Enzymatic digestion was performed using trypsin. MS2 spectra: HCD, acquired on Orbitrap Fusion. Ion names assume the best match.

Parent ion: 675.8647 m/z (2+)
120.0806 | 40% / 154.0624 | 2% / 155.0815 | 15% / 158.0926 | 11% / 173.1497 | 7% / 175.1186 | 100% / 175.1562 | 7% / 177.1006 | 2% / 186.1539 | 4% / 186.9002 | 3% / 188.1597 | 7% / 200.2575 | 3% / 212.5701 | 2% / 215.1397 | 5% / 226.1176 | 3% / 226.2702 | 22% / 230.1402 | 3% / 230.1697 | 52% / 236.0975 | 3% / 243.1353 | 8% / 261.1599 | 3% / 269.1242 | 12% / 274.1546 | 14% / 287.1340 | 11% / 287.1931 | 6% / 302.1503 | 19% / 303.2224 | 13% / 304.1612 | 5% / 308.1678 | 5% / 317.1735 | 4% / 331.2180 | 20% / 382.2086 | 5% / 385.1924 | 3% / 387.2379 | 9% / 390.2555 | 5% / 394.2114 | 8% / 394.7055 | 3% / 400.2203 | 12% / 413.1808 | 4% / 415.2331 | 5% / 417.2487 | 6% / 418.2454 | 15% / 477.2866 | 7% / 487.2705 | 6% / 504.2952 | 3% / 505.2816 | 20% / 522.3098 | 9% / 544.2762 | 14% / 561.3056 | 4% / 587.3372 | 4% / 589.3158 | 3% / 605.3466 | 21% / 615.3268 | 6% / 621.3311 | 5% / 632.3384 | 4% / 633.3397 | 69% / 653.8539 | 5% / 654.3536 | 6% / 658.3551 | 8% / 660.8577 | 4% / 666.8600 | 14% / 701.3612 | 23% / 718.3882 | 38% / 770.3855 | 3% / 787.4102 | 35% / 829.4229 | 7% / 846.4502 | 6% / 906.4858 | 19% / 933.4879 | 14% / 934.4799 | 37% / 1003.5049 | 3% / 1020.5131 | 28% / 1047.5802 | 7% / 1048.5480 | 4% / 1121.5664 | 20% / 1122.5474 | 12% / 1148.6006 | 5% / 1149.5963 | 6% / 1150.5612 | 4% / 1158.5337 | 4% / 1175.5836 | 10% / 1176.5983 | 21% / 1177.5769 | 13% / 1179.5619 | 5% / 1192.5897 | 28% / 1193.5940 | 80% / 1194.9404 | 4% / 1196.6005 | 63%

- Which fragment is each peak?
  {"y1 +R": 175.1186, "y2 +E": 304.1612, "y3 +L": 417.2487, "y5 +GF": 621.3311, "y6 +P": 718.3882, "y7 +Q": 846.4502, "y8 +S": 933.4879, "y9 +S": 1020.5131, "b1 +(tmt)-T": 331.2180, "b2 +S": 418.2454, "b3 +S": 505.2816, "b4 +Q": 633.3397, "b6 +PG": 787.4102, "b7 +F": 934.4799, "b8 +L": 1047.5802, "b9 +E": 1176.5983, "y1-NH3": 158.0926, "y2-NH3": 287.1340, "y3-NH3": 400.2203, "y6-NH3": 701.3612, "y7-NH3": 829.4229, "b3-H2O": 487.2705, "b4-H2O": 615.3268, "b6-NH3": 770.3855, "a1": 303.2224, "a2": 390.2555, "a3": 477.2866, "a4": 605.3466, "a7": 906.4858, "precursor-H2O^2": 666.8600, "int PG": 155.0815, "int LE-CO": 215.1397, "int QP": 226.1176, "int LE": 243.1353, "int FL": 261.1599, "int PGF": 302.1503, "int PGFL": 415.2331, "int PGFLE": 544.2762, "imm. F": 120.0806, "intact tag": 230.1697}

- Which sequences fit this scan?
  (tmt)-TSSQPGFLER (99%)

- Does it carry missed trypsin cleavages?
  Zero missed sites.

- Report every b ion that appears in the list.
  b1, b2, b3, b4, b6, b7, b8 and b9.